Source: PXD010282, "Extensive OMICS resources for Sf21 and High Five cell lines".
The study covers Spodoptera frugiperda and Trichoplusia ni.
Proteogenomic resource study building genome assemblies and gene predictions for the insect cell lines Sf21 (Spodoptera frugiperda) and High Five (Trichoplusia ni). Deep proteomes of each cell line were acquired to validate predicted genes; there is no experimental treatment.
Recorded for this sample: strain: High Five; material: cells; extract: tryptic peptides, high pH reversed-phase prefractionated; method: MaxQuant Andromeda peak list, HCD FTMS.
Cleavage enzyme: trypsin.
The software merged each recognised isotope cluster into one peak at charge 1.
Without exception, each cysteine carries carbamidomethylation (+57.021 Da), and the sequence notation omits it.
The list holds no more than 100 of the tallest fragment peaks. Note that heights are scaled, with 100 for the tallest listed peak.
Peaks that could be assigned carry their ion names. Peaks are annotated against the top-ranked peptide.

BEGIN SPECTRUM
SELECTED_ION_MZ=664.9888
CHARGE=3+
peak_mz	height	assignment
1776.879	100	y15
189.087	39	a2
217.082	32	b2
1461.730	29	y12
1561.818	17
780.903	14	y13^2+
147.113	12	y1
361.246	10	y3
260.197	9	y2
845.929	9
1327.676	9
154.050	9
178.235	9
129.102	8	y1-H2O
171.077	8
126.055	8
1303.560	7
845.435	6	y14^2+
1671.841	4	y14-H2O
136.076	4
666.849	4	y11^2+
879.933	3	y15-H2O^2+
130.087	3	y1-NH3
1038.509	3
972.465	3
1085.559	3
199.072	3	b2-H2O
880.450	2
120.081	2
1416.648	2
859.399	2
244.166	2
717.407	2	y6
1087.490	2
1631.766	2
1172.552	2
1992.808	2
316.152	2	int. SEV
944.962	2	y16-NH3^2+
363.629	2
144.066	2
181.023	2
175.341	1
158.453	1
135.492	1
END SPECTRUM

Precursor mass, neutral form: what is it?
1991.945 Da = 3 × (m/z − 1.00728).

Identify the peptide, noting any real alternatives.
SESEVEAWRSDNEITLK, probability 99%

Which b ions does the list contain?
b2.

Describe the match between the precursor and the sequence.
With a calculated m/z of 664.9885, the error comes to +0.5 ppm.